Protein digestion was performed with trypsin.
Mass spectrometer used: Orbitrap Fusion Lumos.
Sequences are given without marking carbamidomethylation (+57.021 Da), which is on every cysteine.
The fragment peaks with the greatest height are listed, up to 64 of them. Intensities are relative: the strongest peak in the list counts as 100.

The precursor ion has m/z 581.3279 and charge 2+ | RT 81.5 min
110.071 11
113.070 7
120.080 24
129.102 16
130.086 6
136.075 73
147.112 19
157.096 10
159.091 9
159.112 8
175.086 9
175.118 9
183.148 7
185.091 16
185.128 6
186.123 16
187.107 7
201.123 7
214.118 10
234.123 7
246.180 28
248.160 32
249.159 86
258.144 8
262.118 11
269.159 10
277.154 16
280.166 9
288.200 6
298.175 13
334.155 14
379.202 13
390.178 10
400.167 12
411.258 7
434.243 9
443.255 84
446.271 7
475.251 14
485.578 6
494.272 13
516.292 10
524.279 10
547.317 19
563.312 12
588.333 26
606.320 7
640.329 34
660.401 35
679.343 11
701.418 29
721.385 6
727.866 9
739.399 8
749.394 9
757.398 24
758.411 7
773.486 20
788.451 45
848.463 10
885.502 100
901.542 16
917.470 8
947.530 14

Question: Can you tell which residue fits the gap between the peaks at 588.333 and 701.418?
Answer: Here the gap is 113.085, a match for leucine or isoleucine (L/I) with its residue mass of 113.084.

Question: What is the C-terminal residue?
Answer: Lysine, symbol K.

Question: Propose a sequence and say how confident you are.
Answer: YLPSIINDVK (prob. 99%)

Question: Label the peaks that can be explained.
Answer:
mz,ion
129.102,y1-H2O
130.086,y1-NH3
136.075,imm Y
147.112,y1
157.096,int PS-CO
185.091,int PS
201.123,int SI
246.180,y2
249.159,a2
277.154,b2
280.166,int LPS-H2O
298.175,int LPS
411.258,int LPSI
443.255,y8(2+)
475.251,y4
588.333,y5
640.329,int PSIIND
701.418,y6
788.451,y7
885.502,y8